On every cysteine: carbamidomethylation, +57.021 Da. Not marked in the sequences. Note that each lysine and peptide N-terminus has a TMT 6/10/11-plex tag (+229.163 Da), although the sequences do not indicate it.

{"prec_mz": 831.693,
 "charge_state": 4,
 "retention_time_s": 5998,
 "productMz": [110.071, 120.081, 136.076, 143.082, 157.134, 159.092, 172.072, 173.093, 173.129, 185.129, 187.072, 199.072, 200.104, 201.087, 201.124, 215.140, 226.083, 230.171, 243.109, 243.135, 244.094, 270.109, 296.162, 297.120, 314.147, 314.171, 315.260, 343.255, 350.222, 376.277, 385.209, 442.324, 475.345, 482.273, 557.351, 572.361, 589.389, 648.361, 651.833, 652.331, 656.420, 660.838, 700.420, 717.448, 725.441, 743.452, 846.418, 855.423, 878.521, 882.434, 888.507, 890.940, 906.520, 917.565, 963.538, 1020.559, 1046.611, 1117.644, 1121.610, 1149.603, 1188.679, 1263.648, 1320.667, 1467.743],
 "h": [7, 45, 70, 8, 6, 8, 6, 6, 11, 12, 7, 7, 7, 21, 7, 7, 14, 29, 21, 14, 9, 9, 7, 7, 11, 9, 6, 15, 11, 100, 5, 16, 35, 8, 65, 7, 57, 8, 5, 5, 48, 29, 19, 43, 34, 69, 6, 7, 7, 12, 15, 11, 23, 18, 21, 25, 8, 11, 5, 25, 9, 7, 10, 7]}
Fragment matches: 120.081 F immonium; 136.076 Y immonium; 143.082 internal AA; 157.134 internal AI-CO; 172.072 internal NG; 173.093 internal AE-CO; 173.129 internal SL-CO; 185.129 internal AI; 187.072 internal GE; 200.104 internal QA; 201.087 internal AE; 201.124 internal SL; 215.140 internal IE-CO; 226.083 internal EN-H2O; 230.171 intact tag; 243.109 internal NQ; 243.135 internal IE; 244.094 internal EN; 314.147 internal NQA; 314.171 internal VDV; 315.260 a1; 343.255 b1; 376.277 y1; 385.209 internal ELAA; 442.324 b2; 475.345 y2; 557.351 b3; 572.361 y3-NH3; 589.389 y3; 656.420 b4; 700.420 y4-NH3; 717.448 y4; 725.441 b5-H2O; 743.452 b5; 878.521 a6; 888.507 b6-H2O; 906.520 b6; 917.565 y6; 963.538 b7; 1020.559 b8; 1046.611 y7; 1117.644 y8; 1121.610 a9; 1149.603 b9; 1188.679 y9; 1263.648 b10; 1320.667 b11; 1467.743 b12
Matches:
1) LVDVSYGGENGFNQAIELAAESLQNVK [very strong]
Molecular formula: C141[13C]8H237N35[15N]2O48
Calculated monoisotopic mass: 3322.7451 Da
Explained intensity: 87%
Bond coverage: 20 of 26
Species: Drosophila melanogaster
Observed mass: 3322.743 Da

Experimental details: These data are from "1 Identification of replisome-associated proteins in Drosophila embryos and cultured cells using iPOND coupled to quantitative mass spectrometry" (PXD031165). Source organism: Drosophila melanogaster. Conditions of this sample: extract: iPOND streptavidin pull-down of EdU-labelled nascent chromatin; multiplexed conditions: EdU pulse and thymidine chase replicates. Proteins were subjected to digestion with trypsin. The fragments were produced by HCD.